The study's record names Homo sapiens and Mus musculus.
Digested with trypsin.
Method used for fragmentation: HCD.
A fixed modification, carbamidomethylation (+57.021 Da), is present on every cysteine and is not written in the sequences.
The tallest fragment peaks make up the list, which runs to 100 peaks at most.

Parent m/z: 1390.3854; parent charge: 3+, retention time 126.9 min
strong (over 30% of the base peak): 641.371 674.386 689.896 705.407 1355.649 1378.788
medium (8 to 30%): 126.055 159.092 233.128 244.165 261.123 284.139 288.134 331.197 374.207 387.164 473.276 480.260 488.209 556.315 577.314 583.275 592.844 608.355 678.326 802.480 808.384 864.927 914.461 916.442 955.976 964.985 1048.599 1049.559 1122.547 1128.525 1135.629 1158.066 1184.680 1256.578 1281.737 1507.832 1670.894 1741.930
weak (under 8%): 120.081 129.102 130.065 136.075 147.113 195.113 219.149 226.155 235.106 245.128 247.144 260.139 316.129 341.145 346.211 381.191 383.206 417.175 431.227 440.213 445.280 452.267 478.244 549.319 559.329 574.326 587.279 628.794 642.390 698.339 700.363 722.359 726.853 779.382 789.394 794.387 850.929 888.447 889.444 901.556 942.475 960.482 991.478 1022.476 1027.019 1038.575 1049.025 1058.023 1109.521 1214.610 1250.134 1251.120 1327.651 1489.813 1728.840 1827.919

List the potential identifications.
1. VFSPGPHGHPDQVPYIVTWEAIAYEPPPWVKPFVSPK (confidence 0.99)

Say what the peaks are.
y12 1378.79, y6 674.39, y12^2 689.90, b13 1355.65, int. PPPWVK 705.41, y11^2 641.37, int. PY 261.12, b16^2 864.93, y7 802.48, b21^2 1158.07, b9 916.44, int. PYI 374.21, b17^2 914.46, y2 244.17, b15^2 808.38, y11 1281.74, b18-H2O^2 955.98, y3 331.20, int. PPPWV 577.31, int. PPWVK 608.36, b20^2 1122.55, b13^2 678.33, y10 1184.68, b18^2 964.99, imm. W 159.09, int. VPYI 473.28, int. TW 288.13, int. PY-CO 233.13, y10^2 592.84, int. WEA 387.16, b12 1256.58, int. PW 284.14, y14 1670.89, b11 1128.53, y15 1741.93, int. PGPHGH 583.28, y13 1507.83, int. PPWV 480.26, y8 901.56, imm. Y 136.08, a13 1327.65, int. PYIVT 574.33, int. PPPW 478.24, b17 1827.92, int. TWE 417.18, int. WE 316.13, int. PWV 383.21, b16 1728.84, b22^2 1214.61, a9 888.45, b19^2 1058.02, int. PP 195.11, b19-H2O^2 1049.03, b23^2 1250.13, b4 431.23, y1-H2O 129.10, int. PDQV 440.21, int. TW-CO 260.14, b8-H2O^2 381.19, b2 247.14, y2-H2O 226.16, b7 722.36, y13-H2O 1489.81, b12^2 628.79, y1 147.11, int. PDQ 341.15, a2 219.15, imm. F 120.08, int. PF 245.13, y5-H2O 559.33, b14^2 726.85, b8 779.38, int. FS 235.11

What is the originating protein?
Gag-Pol polyprotein (A0A240FAT1, Mus musculus), residues 68 to 104 (shared; other genes: 11).

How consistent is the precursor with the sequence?
The theoretical value, m/z 1390.3823, yields a relative error of +2.2 ppm.